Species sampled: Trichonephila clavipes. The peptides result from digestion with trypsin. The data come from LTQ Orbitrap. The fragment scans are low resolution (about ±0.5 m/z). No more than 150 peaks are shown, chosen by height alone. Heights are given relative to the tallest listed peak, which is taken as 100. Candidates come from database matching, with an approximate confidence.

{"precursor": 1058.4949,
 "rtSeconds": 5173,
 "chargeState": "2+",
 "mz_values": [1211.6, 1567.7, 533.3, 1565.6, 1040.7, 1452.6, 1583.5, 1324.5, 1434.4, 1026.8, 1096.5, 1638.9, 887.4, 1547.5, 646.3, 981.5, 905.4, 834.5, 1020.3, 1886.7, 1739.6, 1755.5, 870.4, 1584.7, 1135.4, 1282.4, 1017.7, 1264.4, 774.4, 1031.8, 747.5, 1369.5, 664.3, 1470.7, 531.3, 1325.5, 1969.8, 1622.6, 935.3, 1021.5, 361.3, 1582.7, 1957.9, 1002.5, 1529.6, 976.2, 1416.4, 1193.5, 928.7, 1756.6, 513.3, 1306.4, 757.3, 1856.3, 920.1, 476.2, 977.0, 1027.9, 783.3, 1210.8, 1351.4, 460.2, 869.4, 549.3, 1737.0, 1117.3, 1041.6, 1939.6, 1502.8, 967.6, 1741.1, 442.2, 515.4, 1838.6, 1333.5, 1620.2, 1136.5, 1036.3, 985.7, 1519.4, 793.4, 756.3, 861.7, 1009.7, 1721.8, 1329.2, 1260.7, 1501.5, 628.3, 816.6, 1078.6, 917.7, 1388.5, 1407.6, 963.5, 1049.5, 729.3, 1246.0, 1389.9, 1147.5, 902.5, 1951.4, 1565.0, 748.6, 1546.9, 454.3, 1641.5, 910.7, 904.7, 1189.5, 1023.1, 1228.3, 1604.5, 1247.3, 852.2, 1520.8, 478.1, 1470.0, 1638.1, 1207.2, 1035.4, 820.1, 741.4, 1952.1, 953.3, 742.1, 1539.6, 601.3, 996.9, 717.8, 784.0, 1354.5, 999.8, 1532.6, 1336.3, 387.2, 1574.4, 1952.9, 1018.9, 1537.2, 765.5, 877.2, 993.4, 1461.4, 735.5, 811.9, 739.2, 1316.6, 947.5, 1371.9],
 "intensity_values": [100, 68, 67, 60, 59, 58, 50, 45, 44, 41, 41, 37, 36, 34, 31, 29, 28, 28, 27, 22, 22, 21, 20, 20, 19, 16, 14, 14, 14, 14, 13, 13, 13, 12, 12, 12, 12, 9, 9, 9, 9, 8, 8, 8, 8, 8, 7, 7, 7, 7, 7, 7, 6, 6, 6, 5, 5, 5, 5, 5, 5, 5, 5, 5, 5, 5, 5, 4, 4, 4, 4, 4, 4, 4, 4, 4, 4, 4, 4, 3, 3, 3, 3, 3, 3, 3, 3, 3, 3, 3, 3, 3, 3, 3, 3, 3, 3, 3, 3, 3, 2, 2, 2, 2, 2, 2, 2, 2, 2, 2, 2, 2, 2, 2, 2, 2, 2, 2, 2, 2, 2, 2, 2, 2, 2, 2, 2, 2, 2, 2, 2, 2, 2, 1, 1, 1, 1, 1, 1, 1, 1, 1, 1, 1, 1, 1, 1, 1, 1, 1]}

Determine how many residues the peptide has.
It contains 20 residues.

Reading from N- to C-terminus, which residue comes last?
Lysine (K)

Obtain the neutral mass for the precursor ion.
Taking the proton mass 1.00728 off the m/z and then multiplying by 2 gives 2114.975 Da.

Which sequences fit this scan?
1. TGAFTADQLDDM[+15.9949]STIGDTLK: 0.85
2. TGAFTADQLDDM[+15.9949]STIGDTIK: 0.15

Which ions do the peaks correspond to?
y(11) at 1211.6, y(14) at 1567.7, y(5) at 533.3, b(15)-H2O at 1565.6, y(13) at 1452.6, b(15) at 1583.5, y(12) at 1324.5, y(10) at 1096.5, y(15) at 1638.9, b(9)-H2O at 887.4, y(6) at 646.3, y(9) at 981.5, b(9) at 905.4, y(8) at 834.5, b(10) at 1020.3, y(17) at 1886.7, y(16) at 1739.6, b(17) at 1755.5, y(16)^2 at 870.4, b(11) at 1135.4, b(12) at 1282.4, b(12)-H2O at 1264.4, b(8)-H2O at 774.4, y(7) at 747.5, b(13) at 1369.5, b(7) at 664.3, b(14) at 1470.7, b(6)-H2O at 531.3, y(12) iso1 at 1325.5, b(19) at 1969.8, b(16)-H2O at 1622.6, b(10) iso1 at 1021.5, y(3) at 361.3, y(18) at 1957.9, b(10)-H2O at 1002.5, y(11)-H2O at 1193.5, b(17) iso1 at 1756.6, y(4) at 476.2, b(13)-H2O at 1351.4, b(5)-H2O at 460.2, b(6) at 549.3, b(11)-H2O at 1117.3, y(5)-H2O at 515.4, b(18)-H2O at 1838.6, b(11) iso1 at 1136.5, y(16)-H2O at 1721.8, y(6)-H2O at 628.3, y(10)-H2O at 1078.6, y(9)-H2O at 963.5, prec-H2O^2 at 1049.5, y(7)-H2O at 729.3, y(7) iso1 at 748.6

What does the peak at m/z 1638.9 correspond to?
The annotation at m/z 1638.9 is y(15), which stands for the last 15 residues (ADQLDDMSTIGDTLK), charge 1+.